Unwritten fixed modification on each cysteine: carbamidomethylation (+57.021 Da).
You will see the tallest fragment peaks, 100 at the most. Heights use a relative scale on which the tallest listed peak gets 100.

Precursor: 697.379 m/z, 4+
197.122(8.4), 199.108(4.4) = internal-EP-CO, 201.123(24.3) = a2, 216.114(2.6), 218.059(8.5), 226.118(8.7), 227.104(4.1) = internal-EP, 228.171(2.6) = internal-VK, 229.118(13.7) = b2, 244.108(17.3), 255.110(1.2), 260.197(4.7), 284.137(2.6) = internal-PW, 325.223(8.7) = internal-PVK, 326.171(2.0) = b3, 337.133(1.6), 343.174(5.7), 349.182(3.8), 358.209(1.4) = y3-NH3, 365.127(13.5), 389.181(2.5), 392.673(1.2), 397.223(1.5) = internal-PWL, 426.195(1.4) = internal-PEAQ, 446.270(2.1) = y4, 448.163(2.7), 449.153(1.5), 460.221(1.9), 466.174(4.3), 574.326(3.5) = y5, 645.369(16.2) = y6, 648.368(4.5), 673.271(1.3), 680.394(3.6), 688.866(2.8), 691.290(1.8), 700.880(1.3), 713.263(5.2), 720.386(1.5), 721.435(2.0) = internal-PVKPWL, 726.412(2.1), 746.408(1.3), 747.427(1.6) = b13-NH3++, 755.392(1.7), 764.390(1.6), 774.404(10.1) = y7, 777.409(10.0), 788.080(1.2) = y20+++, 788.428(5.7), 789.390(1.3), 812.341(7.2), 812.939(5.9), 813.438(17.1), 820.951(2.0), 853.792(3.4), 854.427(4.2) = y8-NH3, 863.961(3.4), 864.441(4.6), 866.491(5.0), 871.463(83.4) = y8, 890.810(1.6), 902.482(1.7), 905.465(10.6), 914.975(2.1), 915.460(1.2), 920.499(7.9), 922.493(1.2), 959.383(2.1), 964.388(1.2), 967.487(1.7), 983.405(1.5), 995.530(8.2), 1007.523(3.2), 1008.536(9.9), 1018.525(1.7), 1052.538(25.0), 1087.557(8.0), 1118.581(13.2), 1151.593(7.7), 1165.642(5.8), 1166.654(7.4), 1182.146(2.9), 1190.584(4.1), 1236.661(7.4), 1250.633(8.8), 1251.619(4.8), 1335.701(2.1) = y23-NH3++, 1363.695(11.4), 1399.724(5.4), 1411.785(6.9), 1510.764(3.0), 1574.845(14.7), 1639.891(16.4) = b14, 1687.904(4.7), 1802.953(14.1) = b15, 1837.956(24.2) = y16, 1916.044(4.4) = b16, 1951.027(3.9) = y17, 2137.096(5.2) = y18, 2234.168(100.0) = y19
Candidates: {"VEPVKPWLPRPPNEYIPEAQASLR": "99%"}
PTMs: none; Molecular formula: C129H200N34O35; Monoisotopic mass: 2785.4915 Da; Share of listed intensity explained: 49%; Bonds covered: 14 of 23; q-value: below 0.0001; Source protein: Amine oxidase (SMACR_08598, A0A8S8ZVK4); Position in protein: 250-273; Measured neutral mass: 2785.487 Da
Further peaks fit a co-eluting peptide: CGFTPQYAGLESVYKEIK/3 at m/z 697.35, with b2 = 218.059, y2 = 260.197, b3 = 365.127, b4 = 466.174, y5 = 680.394, b6 = 691.290, y7 = 866.491, y10 = 1165.642

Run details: This one is from Sordaria macrospora. The sample: strain: R19027 (wild type); genotype: wild type; genome: PRJNA391581; material: mycelium; time: 7 days; medium: BMM liquid medium; method: trypsin digestion, pH 8. Protease: trypsin.